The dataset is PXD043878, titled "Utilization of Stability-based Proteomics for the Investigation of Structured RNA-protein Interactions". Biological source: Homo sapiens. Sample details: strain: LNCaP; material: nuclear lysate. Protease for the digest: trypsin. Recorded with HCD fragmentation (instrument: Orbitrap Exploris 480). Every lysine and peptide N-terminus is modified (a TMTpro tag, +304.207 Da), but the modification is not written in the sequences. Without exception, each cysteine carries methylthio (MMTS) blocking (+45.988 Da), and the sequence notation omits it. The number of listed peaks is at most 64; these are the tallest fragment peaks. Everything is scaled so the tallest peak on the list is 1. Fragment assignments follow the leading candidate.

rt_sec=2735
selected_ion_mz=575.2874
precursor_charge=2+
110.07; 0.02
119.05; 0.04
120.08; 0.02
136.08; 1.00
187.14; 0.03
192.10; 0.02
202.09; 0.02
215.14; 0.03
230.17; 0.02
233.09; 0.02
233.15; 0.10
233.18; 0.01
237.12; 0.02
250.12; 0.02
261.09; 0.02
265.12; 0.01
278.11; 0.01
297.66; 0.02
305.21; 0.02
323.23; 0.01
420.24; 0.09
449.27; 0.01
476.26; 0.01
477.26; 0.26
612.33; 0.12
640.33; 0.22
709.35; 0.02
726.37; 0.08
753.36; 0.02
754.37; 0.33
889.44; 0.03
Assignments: 233.15 [y2 +TL], 420.24 [b1 +D], 477.26 [b2 +G], 640.33 [b3 +Y], 754.37 [b4 +N], 215.14 [y2-H2O], 449.27 [a2], 612.33 [a3], 726.37 [a4], 237.12 [internal-YT-CO], 250.12 [internal-YN-CO], 265.12 [internal-YT], 278.11 [internal-YN], 136.08 [immonium Y], 305.21 [intact tag]
Leading candidate: DGYNYTL
Estimated confidence: 0.90
Mods: only the fixed ones | Formula: C46[13C]7H77N9[15N]2O17 | Theoretical neutral mass: 1148.5674 Da | Backbone bonds with an ion: 5 of 6 | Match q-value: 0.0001 | Taxon: Homo sapiens